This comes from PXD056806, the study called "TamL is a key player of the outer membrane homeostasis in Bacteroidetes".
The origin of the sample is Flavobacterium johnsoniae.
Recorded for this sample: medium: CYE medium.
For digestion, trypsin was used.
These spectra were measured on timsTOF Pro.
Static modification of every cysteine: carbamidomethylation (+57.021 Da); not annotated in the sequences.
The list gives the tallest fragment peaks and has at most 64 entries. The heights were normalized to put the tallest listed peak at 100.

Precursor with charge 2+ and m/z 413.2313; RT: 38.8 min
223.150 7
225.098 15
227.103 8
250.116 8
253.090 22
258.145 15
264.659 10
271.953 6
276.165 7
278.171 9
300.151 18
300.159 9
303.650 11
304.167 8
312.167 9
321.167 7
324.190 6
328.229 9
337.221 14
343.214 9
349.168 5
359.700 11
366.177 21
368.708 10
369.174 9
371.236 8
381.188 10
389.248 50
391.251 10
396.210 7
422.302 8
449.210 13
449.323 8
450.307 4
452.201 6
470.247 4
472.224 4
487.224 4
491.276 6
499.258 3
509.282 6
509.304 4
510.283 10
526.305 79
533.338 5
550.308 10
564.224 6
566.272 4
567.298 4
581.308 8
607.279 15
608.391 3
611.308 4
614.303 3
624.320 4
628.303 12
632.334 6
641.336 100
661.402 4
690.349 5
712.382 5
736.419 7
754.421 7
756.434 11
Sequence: ALDHITR
Estimated probability: 0.95
Calculated monoisotopic mass: 824.4505 Da
Mass error: -2.9 ppm
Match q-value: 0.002
Precursor neutral mass: 824.448 Da
Peaks accounted for: int(DH-CO) at 225.098 | int(DH) at 253.090 | y2 at 276.165 | b3 at 300.159 | y5-H2O^2 at 312.167 | y5^2 at 321.167 | int(LDH) at 366.177 | y6-H2O^2 at 368.708 | y3-H2O at 371.236 | y3 at 389.248 | y4-NH3 at 509.282 | y4 at 526.305 | b5 at 550.308 | y5-NH3 at 624.320 | y5 at 641.336 | y6-H2O at 736.419 | y6 at 754.421